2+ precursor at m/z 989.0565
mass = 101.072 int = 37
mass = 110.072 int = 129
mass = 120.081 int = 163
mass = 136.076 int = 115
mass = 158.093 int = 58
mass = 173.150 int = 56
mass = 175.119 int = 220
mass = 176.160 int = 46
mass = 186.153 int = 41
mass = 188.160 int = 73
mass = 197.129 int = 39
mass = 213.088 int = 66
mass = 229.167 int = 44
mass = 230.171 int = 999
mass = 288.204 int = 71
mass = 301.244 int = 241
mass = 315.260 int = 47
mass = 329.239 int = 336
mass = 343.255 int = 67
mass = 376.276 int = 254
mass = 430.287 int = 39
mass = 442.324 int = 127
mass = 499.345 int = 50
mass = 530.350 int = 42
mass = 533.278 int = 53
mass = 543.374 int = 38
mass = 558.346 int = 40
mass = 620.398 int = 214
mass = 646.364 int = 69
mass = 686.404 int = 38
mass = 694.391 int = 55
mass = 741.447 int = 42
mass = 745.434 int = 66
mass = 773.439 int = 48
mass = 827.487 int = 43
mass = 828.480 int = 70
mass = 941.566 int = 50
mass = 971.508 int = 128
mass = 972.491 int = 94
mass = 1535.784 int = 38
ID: (tmt)-VIGNQSLVNELTFSAR (confidence 99%)
Molecular formula: C84[13C]4H146N23[15N]O27
Matched intensity: 56%
Bonds covered: 8 of 15
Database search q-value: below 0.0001
Source protein: Delta(3,5)-Delta(2,4)-dienoyl-CoA isomerase, mitochondrial (Ech1, O35459)
Position in protein: 214-229
Taxon: Mus musculus
Peak labels:
230.171  intact tag
329.239  b1
301.244  a1
175.119  y1
120.081  immonium F
442.324  b2
828.480  b6
158.093  y1-NH3
694.391  y6
499.345  b3
941.566  b7
741.447  b5
1535.784  y14
101.072  immonium Q

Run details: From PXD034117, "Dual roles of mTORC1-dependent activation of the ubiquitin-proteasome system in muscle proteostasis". The analysed material came from Mus musculus. Experimental condition: material: skeletal muscle. The digesting enzyme was trypsin. Acquired on Q Exactive HF.